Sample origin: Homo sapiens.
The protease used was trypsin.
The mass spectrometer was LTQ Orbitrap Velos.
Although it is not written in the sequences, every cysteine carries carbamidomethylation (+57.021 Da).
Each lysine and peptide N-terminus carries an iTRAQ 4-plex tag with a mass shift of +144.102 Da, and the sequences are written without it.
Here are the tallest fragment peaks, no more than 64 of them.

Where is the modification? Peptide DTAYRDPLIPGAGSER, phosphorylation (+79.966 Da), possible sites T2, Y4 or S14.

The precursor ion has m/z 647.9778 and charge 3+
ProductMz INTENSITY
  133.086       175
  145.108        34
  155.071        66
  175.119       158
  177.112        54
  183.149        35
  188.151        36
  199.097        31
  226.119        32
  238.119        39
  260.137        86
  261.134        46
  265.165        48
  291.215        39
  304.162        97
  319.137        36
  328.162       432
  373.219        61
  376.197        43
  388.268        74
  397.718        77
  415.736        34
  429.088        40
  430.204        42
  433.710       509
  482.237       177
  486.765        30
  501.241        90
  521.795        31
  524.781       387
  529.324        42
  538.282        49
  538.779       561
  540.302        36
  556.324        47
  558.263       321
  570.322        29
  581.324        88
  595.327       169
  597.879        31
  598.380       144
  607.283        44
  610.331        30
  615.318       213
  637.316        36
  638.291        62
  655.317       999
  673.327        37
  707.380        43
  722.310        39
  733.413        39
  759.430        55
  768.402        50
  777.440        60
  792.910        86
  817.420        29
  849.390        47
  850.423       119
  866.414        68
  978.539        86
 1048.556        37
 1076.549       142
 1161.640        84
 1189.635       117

The modified site is S14, giving DTAYRDPLIPGAGS(ph)ER. Take b6++ at 433.710, b7++ at 482.237 and b8++ at 538.779: this evidence fits S14 and not Y4. The fragment evidence, b6++ at 433.710, b7++ at 482.237 and b8++ at 538.779, agrees with S14 but not with T2.

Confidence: 99%
Fragment matches:
175.119: y1 +R
304.162: y2 +E
260.137: b1 +D
376.197: b5++
866.414: b6 +D
433.710: b6++
482.237: b7++ +P
1076.549: b8 +L
538.779: b8++
1189.635: b9 +I
595.327: b9++
430.204: y4-H3PO4
501.241: y5-H3PO4
558.263: y6-H3PO4
655.317: y7-H3PO4
328.162: y7-H3PO4++
768.402: y8-H3PO4
978.539: y10-H3PO4
792.910: y15-H3PO4++
849.390: b6-NH3
1048.556: a8
1161.640: a9
615.318: prec-H3PO4+++
226.119: PGA internal
145.108: whole tag